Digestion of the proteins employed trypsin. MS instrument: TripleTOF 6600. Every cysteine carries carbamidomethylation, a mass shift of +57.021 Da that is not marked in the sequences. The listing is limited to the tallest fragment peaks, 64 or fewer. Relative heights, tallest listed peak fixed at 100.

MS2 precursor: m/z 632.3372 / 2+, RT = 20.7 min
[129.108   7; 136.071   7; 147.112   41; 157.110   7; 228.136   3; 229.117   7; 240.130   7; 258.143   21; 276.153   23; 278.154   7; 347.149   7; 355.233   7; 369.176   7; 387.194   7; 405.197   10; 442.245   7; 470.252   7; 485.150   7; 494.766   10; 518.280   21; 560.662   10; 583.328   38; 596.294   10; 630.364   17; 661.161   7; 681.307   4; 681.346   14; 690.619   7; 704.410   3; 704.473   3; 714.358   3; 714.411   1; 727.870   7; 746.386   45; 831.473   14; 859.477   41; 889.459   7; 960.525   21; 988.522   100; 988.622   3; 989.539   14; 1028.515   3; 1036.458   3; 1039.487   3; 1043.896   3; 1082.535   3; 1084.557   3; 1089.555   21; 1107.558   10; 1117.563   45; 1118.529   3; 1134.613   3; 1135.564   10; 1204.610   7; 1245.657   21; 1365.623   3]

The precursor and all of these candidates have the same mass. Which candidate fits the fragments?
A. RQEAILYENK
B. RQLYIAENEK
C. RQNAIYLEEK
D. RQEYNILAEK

Answer C: RQNAIYLEEK. b and y ions matched to peaks: 3 for A, 6 for B, 13 for C and 6 for D.

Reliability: confident
Matched peaks: 147.112 y1, 258.143 y2-H2O, 276.153 y2, 387.194 y3-H2O, 405.197 y3, 470.252 b4, 494.766 b8++, 518.280 y4, 583.328 b5, 681.346 y5, 746.386 b6, 859.477 b7, 960.525 a8, 988.522 b8, 1089.555 y9-H2O, 1107.558 y9, 1117.563 b9